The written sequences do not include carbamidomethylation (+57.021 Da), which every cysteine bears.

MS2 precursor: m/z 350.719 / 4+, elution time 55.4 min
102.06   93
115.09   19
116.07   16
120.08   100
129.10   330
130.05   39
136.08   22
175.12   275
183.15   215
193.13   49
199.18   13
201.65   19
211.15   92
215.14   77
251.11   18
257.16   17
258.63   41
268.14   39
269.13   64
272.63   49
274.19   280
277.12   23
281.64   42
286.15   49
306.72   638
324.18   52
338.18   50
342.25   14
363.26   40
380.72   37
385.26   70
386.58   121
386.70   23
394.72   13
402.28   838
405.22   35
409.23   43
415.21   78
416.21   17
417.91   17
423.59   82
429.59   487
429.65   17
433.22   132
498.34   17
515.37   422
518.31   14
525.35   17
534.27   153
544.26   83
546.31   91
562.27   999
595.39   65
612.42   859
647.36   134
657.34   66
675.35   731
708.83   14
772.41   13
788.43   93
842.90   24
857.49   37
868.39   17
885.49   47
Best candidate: LERFEIPIKVR
Match confidence: very high
PTMs: none
Formula: C65H110N18O16
Calculated monoisotopic mass: 1398.8347 Da
Explained intensity: 85%
Bond coverage: 9 of 10
Residues whose order the peaks leave open: R3-F4
Peak identities:
175.12,y1
274.19,y2
402.28,y3
201.65,y3(2+)
515.37,y4
612.42,y5
306.72,y5(2+)
363.26,y6(2+)
386.58,y9(3+)
429.59,y10(3+)
546.31,b4
675.35,b5
338.18,b5(2+)
788.43,b6
394.72,b6(2+)
885.49,b7
257.16,y2-NH3
385.26,y3-NH3
193.13,y3-NH3(2+)
498.34,y4-NH3
595.39,y5-NH3
657.34,b5-H2O
215.14,a2
518.31,a4
647.36,a5
857.49,a7
183.15,internal IP-CO
211.15,internal IP
268.14,internal ER-H2O
277.12,internal FE
286.15,internal ER
415.21,internal ERF-H2O
433.22,internal ERF
562.27,internal ERFE
102.06,Imm-E
120.08,Imm-F

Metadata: Organism: Homo sapiens. Sample details: extract: whole proteome; method: triplex SILAC (light/medium/heavy), basic reversed-phase fractionation, Q Exactive; silac mix: light DMSO, medium lenalidomide 1 uM, heavy lenalidomide 10 uM; fraction: 18. Enzyme: trypsin. Ion dissociation was performed by HCD.